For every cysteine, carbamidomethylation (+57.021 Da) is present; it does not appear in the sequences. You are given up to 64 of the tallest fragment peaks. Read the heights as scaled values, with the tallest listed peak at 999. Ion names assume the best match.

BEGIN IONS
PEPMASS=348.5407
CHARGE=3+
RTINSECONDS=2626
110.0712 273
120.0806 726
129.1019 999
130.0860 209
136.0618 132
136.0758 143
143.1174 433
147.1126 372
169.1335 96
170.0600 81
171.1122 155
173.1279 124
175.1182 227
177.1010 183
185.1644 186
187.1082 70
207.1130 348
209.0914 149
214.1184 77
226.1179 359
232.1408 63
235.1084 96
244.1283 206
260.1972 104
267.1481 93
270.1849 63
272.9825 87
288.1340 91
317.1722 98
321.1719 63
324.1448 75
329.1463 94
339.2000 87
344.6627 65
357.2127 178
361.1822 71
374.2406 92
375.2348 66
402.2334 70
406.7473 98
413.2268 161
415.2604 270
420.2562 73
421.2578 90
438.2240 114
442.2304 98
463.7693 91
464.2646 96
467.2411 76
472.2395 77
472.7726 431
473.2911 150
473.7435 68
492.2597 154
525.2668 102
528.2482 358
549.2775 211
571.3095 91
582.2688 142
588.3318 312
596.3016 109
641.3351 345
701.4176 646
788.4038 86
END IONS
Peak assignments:
y1 +K: 147.1126
y2 +I: 260.1972
y3 +N: 374.2406
y5 +DV: 588.3318
y6 +L: 701.4176
y7^2+ +K: 415.2604
y8^2+ +D: 472.7726
b5: 571.3095
y1-H2O: 129.1019
y1-NH3: 130.0860
y3-NH3: 357.2127
y7-NH3^2+: 406.7473
y8-H2O^2+: 463.7693
y8-NH3^2+: 464.2646
a2: 187.1082
internal DVN: 329.1463
internal LDVN: 442.2304
internal DKLD: 472.2395
Assignment: VDKLDVNIK, probability 99%
Mods: none | Molecular formula: C46H82N12O15 | Explained intensity: 37% | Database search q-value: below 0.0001
Further peaks fit a co-eluting peptide: VASFLDTHR, 3+, precursor 349.18. Ions: b2 171.1122, y1 175.1182, y3 413.2268, y4 528.2482, y5 641.3351, y6 788.4038

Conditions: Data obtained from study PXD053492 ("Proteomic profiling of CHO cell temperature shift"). The sample was prepared from Cricetulus griseus. Cells were lysed in RIPA buffer with sonication, then digested with trypsin by semi-automated SP3. Peptides were separated by nano C18 reversed-phase LC with a 150 min gradient and analysed by Orbitrap DDA (top 20 HCD) in positive mode. Conditions of this sample: strain: CHO-K1 (monoclonal antibody producing); material: cells; medium: SFM-II; treatment: temperature shift to 31 °C. Proteins were cut into peptides with trypsin. Mass spectrometer Orbitrap Eclipse, fragmentation HCD.